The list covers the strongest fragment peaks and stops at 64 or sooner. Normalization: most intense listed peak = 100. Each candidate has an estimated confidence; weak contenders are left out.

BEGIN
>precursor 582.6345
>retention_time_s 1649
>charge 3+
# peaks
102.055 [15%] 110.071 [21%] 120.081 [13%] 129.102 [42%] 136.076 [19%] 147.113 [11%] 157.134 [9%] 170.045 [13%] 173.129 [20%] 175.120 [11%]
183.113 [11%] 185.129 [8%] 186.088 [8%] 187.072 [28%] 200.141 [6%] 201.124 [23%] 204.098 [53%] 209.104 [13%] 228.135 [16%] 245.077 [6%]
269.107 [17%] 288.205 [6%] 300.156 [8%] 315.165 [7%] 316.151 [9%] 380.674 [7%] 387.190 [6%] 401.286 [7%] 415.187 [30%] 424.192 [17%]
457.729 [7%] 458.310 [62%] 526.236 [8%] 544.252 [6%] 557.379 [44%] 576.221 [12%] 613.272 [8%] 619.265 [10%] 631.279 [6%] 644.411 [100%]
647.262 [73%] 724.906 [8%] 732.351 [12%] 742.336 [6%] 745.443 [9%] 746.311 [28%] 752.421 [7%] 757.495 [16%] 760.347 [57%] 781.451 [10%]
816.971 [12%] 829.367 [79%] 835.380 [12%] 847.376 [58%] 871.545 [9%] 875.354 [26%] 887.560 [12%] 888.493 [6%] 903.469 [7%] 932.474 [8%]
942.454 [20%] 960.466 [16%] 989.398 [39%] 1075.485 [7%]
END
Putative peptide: HAFSTSDENLSVGILR
Reliability: 99%
Molecular formula: C75H120N22O26
Calculated mass: 1744.8744 Da
Mass error: +4.2 ppm
Share of listed intensity explained: 35%
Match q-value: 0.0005
Species: Methanococcus maripaludis
Neutral mass: 1744.882 Da
Termini: one end was not made by the enzyme
Order taken from the database: H1-A2, F3-T5
Assigned peaks:
immonium E: 102.055
immonium H: 110.071
immonium F: 120.081
y1: 175.120
b2: 209.104
y2: 288.205
NLS internal: 315.165
y3: 401.286
y4: 458.310
b5-H2O: 526.236
b5: 544.252
y5: 557.379
b6-H2O: 613.272
b6: 631.279
y6: 644.411
b7: 746.311
y7: 757.495
y8: 871.545
b8: 875.354
b9: 989.398

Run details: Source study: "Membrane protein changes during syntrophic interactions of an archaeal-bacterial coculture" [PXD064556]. Species listed for the study: Nitratidesulfovibrio vulgaris str. Hildenborough and Methanococcus maripaludis S2. The sample: treatment: monoculture; material: whole cells; medium: CCMA medium, anaerobic, 37 °C; time: stationary phase. Digestion enzyme: trypsin. MS/MS on Orbitrap Exploris 480, fragmentation by HCD.